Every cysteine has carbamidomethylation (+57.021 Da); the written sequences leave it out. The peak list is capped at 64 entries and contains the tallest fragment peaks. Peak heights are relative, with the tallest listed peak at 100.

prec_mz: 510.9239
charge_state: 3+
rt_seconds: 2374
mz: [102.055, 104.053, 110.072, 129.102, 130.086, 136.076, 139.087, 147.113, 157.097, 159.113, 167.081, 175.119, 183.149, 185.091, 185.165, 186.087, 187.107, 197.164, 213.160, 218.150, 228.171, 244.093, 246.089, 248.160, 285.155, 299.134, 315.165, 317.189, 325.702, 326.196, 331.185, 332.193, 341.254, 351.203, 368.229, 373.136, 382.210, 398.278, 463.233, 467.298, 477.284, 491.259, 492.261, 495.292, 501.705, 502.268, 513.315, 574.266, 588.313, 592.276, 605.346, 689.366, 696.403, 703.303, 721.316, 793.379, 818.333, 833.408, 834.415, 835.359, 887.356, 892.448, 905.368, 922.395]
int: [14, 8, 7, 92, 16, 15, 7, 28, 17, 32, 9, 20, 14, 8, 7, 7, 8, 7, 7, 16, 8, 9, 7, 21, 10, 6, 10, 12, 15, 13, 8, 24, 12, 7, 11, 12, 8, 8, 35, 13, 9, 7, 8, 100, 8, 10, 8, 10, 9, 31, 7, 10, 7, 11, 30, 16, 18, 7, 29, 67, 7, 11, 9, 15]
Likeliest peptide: KVLGNPSNEEMNAK - confident, 99%
Mods: none
Elemental formula: C63H107N19O23S
Calculated mass: 1529.7508 Da
Precursor error: -0.6 ppm
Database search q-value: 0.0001
Source protein: Myosin light chain 1/3, skeletal muscle isoform (Myl1, P05977)
Location: 87-100
Taxon: Mus musculus
Order not shown by the fragments: K1-V2, N5-P6
Ion assignments: [(147.113, "y1"), (218.150, "y2"), (332.193, "y3"), (463.233, "y4"), (592.276, "y5"), (721.316, "y6"), (835.359, "y7"), (922.395, "y8"), (228.171, "b2"), (341.254, "b3"), (398.278, "b4"), (696.403, "b7"), (129.102, "y1-H2O"), (130.086, "y1-NH3"), (315.165, "y3-NH3"), (574.266, "y5-H2O"), (703.303, "y6-H2O"), (818.333, "y7-NH3"), (905.368, "y8-NH3"), (495.292, "b5-NH3"), (157.097, "int. PS-CO"), (167.081, "int. PS-H2O"), (185.091, "int. PS"), (185.165, "int. VL-CO"), (186.087, "int. NA"), (213.160, "int. VL"), (244.093, "int. NE"), (246.089, "int. MN"), (285.155, "int. LGN"), (299.134, "int. NPS"), (373.136, "int. NEE"), (382.210, "int. LGNP"), (102.055, "immonium E"), (104.053, "immonium M")]

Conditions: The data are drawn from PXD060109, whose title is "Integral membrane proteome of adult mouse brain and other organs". The sample under study is from Mus musculus. Experimental condition: genotype: wild type; material: skeletal muscle; extract: integral membrane fraction (carbonate-extracted); time: adult. Proteins were subjected to digestion with trypsin.